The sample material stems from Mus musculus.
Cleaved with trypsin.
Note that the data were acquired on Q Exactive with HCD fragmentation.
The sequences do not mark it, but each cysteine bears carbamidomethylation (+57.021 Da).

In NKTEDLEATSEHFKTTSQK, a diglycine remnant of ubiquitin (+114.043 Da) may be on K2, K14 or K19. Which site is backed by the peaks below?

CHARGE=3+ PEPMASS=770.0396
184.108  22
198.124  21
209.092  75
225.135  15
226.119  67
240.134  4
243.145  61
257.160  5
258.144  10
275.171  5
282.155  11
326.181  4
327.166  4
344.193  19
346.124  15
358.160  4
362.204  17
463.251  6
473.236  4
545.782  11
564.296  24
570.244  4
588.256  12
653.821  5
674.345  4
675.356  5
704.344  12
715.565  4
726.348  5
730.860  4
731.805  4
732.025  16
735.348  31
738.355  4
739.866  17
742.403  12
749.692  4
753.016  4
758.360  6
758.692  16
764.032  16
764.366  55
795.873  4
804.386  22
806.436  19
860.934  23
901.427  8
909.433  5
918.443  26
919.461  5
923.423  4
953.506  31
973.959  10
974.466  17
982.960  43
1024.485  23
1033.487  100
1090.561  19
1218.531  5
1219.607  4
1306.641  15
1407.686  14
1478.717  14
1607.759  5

Placement on K14 fits y3 at 362.204, y4 at 463.251 and y5 at 564.296; placement on K19 does not. The ions b2 at 243.145, y16++ at 982.960 and y17++ at 1033.487 fit K14 and not K2. The residue carrying it is K14: NKTEDLEATSEHFK[GG]TTSQK.

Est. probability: 0.99
Assignments:
- b2-H2O, 225.14
- b2-NH3, 226.12
- b2, 243.15
- y2-H2O, 257.16
- y2-NH3, 258.14
- y2, 275.17
- b3-H2O, 326.18
- b3-NH3, 327.17
- b3, 344.19
- int. TED, 346.12
- int. EDL, 358.16
- y3, 362.20
- y4, 463.25
- b4, 473.24
- y8++, 545.78
- y5, 564.30
- b5-H2O, 570.24
- b5, 588.26
- y10++, 653.82
- y11++, 704.34
- y12-H2O++, 730.86
- y18+++, 732.03
- y12++, 739.87
- parent-H2O+++, 764.03
- parent-NH3+++, 764.37
- y13-NH3++, 795.87
- y13++, 804.39
- y6, 806.44
- y14++, 860.93
- b8, 901.43
- y15-H2O++, 909.43
- y15++, 918.44
- b15++, 923.42
- y7, 953.51
- b16++, 973.96
- b16++ isotope, 974.47
- y16++, 982.96
- y17-H2O++, 1024.49
- y17++, 1033.49
- y8, 1090.56
- y9, 1219.61
- y10, 1306.64
- y11, 1407.69
- y12, 1478.72
- y13, 1607.76